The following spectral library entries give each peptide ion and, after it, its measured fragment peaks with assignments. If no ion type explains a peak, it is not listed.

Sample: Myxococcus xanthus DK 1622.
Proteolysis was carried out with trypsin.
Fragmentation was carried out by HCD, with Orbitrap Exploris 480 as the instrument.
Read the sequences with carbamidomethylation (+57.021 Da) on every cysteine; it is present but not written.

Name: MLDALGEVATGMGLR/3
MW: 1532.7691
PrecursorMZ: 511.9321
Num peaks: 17
300.1563 312 internal LDA
317.6717 135 y6^2+
345.2252 319 y3
360.1606 112 b3
431.1939 168 b4
476.2654 240 y4
533.2866 892 y5
544.2779 75 b5
601.2982 101 b6
634.3352 999 y6
687.3652 260 y7-H2O
705.3690 677 y7
730.3459 368 b7
786.4249 149 y8-H2O
804.4440 137 y8
829.4064 111 b8
972.4984 237 y10-H2O
Posterior probability: 0.99

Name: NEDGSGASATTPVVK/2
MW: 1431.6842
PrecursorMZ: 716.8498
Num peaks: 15
359.1182 205 b3
416.1381 146 b4
442.3031 800 y4
486.1407 80 b5-NH3
543.1656 84 b6-NH3
543.3488 199 y5
586.2933 114 y13-H2O^2+
631.2346 96 b7
644.3937 385 y6
802.4678 999 y8
873.5057 358 y9
930.5222 986 y10
1017.5685 444 y11
1074.5846 600 y12
1189.6034 994 y13
Posterior probability: 0.99

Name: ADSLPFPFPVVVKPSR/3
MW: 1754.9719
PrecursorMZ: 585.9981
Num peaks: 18
256.0928 417 b3-H2O
274.1034 446 b3
296.1971 18 internal PVV
369.1782 112 b4-H2O
387.1905 39 b4
441.2829 673 y8^2+
487.3012 50 y4
489.2501 80 internal PFPF
514.8172 115 y9^2+
540.3153 22 internal PFPVV
563.3425 999 y10^2+
636.8787 209 y11^2+
639.3907 18 internal PFPVVV
685.4058 507 y12^2+
784.5157 46 y7
881.5570 538 y8
1028.6252 80 y9
1125.6775 376 y10
Posterior probability: 0.99

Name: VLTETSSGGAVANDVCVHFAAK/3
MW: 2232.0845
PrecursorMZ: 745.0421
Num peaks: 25
273.1212 143 internal SGGA
289.1890 178 y3
296.1978 191 b3-H2O
314.2092 162 b3
332.1472 173 internal TET
436.2584 283 y4
573.3087 344 y5
665.8411 171 y12^2+
739.0380 309 prec-H2O^3+
739.3687 559 prec-NH3^3+
758.3746 376 y15^2+
801.8938 225 y16^2+
832.4171 465 b9
845.4027 432 y17^2+
885.4453 206 b10-H2O
895.9287 849 y18^2+
931.4752 302 y8
951.9389 156 y19-NH3^2+
960.4651 271 y19^2+
1010.9749 718 y20^2+
1028.5070 380 y9-H2O
1046.5187 275 y9
1160.5463 689 y10
1231.5928 999 y11
1330.6757 317 y12
Posterior probability: 0.90

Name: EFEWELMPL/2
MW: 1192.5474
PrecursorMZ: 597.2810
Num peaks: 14
277.1184 663 b2
360.1972 575 y3
374.1748 250 internal ELM
406.1617 823 b3
429.2151 647 internal WEL
445.1741 999 internal EWE
463.1980 349 internal FEW
558.2584 419 internal EWEL
574.2313 848 b4-H2O
592.2443 629 b4
703.2745 572 b5-H2O
721.2872 902 b5
816.3550 479 b6-H2O
834.3752 923 b6
Posterior probability: 0.99

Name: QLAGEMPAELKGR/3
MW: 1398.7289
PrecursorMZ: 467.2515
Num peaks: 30
258.1093 297 internal AGE
292.6792 41 y5-H2O^2+
295.1800 36 b3-H2O
296.1616 72 b3-NH3
298.1415 67 internal PAE
313.1916 32 b3
318.1150 44 internal GEM
337.2049 45 y6^2+
352.1996 32 b4-H2O
353.1831 42 b4-NH3
360.2353 161 y3
385.7301 999 y7^2+
389.1502 35 internal AGEM
451.2516 365 y8^2+
461.2492 440 prec-H2O^3+
473.3213 169 y4
481.2405 255 b5-H2O
506.7693 64 y9-H2O^2+
515.7707 75 y9^2+
544.2827 314 y10^2+
570.8010 29 y11-H2O^2+
571.2945 37 y11-NH3^2+
579.8041 248 y11^2+
602.3652 222 y5
612.2814 220 b6-H2O
673.4042 239 y6
770.4528 898 y7
780.3764 39 b8-H2O
901.4901 84 y8
909.4219 55 b9-H2O
Posterior probability: 0.99